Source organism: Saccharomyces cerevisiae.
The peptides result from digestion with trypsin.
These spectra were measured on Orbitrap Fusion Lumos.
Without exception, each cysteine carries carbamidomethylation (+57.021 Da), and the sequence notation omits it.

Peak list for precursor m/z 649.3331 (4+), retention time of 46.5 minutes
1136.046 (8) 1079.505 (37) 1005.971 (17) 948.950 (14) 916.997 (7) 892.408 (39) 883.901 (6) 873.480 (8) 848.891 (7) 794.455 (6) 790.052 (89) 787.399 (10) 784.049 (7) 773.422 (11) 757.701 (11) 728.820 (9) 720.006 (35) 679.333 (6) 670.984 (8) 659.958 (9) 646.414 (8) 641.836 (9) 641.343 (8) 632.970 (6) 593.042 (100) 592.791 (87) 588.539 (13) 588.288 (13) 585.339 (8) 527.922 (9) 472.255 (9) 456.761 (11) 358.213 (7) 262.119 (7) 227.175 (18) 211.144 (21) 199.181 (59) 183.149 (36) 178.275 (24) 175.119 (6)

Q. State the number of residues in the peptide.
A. Its length is 23 residues.

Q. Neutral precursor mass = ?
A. 2593.303 Da, which is the difference m/z − 1.00728 multiplied by 4.

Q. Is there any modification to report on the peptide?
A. No reportable modification.

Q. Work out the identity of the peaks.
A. internal-IP-CO 183.149, a2 199.181, internal-IP 211.144, b2 227.175, internal-FN 262.119, internal-PLF 358.213, y8++ 456.761, internal-PLFN 472.255, y14+++ 527.922, internal-PLFNI 585.339, y21++++ 592.791, y21++++ isotope 593.042, y17+++ 632.970, y6 646.414, y18+++ 670.984, y12++ 679.333, y19+++ 720.006, y20+++ 757.701, y21+++ 790.052, y15++ 848.891, y16-NH3++ 883.901, y16++ 892.408, y17++ 948.950, y18++ 1005.971, y19++ 1079.505, y20++ 1136.046

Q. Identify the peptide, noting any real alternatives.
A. IIPLFNISDSHNSEDEHTATLIK
Reliability: 99%